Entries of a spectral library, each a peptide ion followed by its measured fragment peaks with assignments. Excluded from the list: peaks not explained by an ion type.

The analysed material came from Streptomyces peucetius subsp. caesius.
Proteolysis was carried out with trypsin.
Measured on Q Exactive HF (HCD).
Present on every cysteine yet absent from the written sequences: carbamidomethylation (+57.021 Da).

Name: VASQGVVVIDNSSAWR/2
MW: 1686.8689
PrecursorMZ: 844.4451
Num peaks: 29
143.12 13 a2
171.11 26 b2
175.12 25 y1
198.09 7 int. SQ-H2O
213.16 6 int. VI
216.10 21 int. SQ
240.13 5 b3-H2O
256.17 18 int. GVV
258.14 6 b3
273.12 14 int. SQG
285.16 9 int. QGV
344.16 8 int. ASQG
361.20 6 y2
384.22 5 int. QGVV
415.23 10 a5
425.21 7 b5-H2O
443.22 14 b5
514.30 7 a6
524.29 12 b6-H2O
542.29 14 b6
606.31 6 y5
641.36 5 b7
720.34 35 y6
835.37 36 y7
948.45 55 y8
1047.52 88 y9
1146.59 100 y10
1245.66 15 y11
1302.68 36 y12
Match confidence: 99%

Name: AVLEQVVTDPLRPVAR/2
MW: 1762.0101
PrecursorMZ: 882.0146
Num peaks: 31
143.12 9 a2
158.09 4 y1-NH3
171.11 12 b2
175.12 33 y1
201.12 4 int. VT
243.14 8 int. LE
284.20 10 b3
357.18 5 int. EQV
371.19 12 int. LEQ
413.24 8 b4
442.28 35 y4
470.26 4 int. VLEQ
541.30 13 b5
612.37 4 a6
640.37 25 b6
675.89 12 y12++
739.44 8 b7
740.42 4 y13++
791.49 25 y7-NH3
796.96 5 y14++
808.51 100 y7
873.00 7 parent-H2O++
906.52 5 y8-NH3
955.51 11 b9
1007.56 11 y9-NH3
1024.58 3 y9
1106.62 10 y10-NH3
1205.70 4 y11-NH3
1462.80 3 y13-NH3
1560.91 4 a15
1588.91 7 b15
Match confidence: 99%

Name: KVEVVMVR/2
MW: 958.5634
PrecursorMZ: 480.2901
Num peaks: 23
72.08 13 V immonium
84.05 2 E-H2O immonium
84.08 100 K-NH3 immonium
101.11 7 a1
102.06 3 E immonium
112.09 3 R-NH3 immonium
158.09 3 y1-NH3
175.12 22 y1
210.16 4 b2-H2O
211.14 3 b2-NH3
228.17 4 b2
310.18 2 int. VEV-H2O
328.19 3 int. VEV
339.20 3 b3-H2O
340.19 2 b3-NH3
388.20 3 y3-NH3
405.23 6 y3
471.78 3 parent-NH3++
504.30 11 y4
603.37 15 y5
714.40 3 y6-H2O
732.41 48 y6
831.48 20 y7
Match confidence: 99%